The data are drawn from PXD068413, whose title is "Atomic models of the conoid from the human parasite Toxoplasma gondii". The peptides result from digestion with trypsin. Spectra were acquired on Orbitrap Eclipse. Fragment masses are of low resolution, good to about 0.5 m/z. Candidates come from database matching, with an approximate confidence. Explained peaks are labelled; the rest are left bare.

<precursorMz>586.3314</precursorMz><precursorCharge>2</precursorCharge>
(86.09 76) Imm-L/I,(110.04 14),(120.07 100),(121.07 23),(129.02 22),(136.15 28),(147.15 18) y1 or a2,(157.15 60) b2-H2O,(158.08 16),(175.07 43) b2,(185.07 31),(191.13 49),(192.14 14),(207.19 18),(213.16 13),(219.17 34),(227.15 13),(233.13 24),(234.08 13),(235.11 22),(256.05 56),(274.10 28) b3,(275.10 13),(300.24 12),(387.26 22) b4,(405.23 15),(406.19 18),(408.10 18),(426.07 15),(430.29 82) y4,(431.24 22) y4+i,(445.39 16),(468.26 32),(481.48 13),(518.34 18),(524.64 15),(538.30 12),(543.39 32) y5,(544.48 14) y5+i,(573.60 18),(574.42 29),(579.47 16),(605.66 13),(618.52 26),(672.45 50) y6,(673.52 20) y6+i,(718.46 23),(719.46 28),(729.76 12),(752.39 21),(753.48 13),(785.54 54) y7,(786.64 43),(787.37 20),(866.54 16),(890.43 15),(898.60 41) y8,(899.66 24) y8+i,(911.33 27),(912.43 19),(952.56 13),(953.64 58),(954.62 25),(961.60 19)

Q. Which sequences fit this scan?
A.
1. SSVLLELPGEK - 99%

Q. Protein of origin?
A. Uncharacterized protein (TGME49_257430, A0A125YXV7), residues 1591 to 1601.

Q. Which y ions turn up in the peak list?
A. y4, y5, y6, y7 and y8.

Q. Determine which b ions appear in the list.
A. b2, b3 and b4.

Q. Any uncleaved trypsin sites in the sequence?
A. Zero.